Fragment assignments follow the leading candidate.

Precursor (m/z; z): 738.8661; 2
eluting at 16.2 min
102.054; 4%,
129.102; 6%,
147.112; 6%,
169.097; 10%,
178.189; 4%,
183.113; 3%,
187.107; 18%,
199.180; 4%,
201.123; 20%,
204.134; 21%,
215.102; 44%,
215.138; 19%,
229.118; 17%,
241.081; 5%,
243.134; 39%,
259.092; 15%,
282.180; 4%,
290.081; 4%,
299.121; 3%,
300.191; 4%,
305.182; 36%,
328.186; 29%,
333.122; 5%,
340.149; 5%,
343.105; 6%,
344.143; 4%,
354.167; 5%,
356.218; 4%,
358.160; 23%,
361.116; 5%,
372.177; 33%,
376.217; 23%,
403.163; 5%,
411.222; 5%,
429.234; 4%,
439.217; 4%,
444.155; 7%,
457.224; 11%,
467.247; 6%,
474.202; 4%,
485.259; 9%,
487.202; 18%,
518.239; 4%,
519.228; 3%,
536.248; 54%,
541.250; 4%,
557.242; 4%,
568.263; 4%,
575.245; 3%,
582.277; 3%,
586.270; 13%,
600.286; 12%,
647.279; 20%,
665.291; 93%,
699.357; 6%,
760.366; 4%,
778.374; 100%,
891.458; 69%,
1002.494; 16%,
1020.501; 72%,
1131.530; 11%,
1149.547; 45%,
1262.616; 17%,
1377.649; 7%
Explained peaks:
147.112: y1 +K
204.134: y2 +G
305.182: y3 +T
376.217: y4 +A
536.248: y5 +C[Carbamidomethyl]
665.291: y6 +E
778.374: y7 +I
891.458: y8 +L
1020.501: y9 +E
1149.547: y10 +E
1262.616: y11 +L
1377.649: y12 +D
215.102: b2 +VD
328.186: b3 +L
457.224: b4 +E
586.270: b5 +E
699.357: b6 +L
129.102: y1-H2O
518.239: y5-H2O
519.228: y5-NH3
647.279: y6-H2O
760.366: y7-H2O
1002.494: y9-H2O
1131.530: y10-H2O
439.217: b4-H2O
568.263: b5-H2O
187.107: a2
300.191: a3
429.234: a4
201.123: int DL-CO
215.138: int LE-CO
229.118: int DL
241.081: int EE-H2O
243.134: int LE
259.092: int EE
290.081: int EC[Carbamidomethyl]
333.122: int C[Carbamidomethyl]AT
340.149: int DLE-H2O
343.105: int EC[Carbamidomethyl]A-H2O
354.167: int LEE-H2O
356.218: int ELI
358.160: int DLE
361.116: int EC[Carbamidomethyl]A
372.177: int LEE
403.163: int IEC[Carbamidomethyl]
474.202: int IEC[Carbamidomethyl]A
485.259: int LEEL
487.202: int DLEE
102.054: immonium E
Call: VDLEELIEC[Carbamidomethyl]ATGK [0.99]
Chemical formula: C62H105N15O24S; Calculated mass: 1475.7178 Da; Explained intensity: 93%; Order not shown by the fragments: none

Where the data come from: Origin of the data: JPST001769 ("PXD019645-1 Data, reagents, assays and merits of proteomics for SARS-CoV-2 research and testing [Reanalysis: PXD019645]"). The proteins were cleaved with trypsin. The instrument used was Orbitrap Fusion Lumos.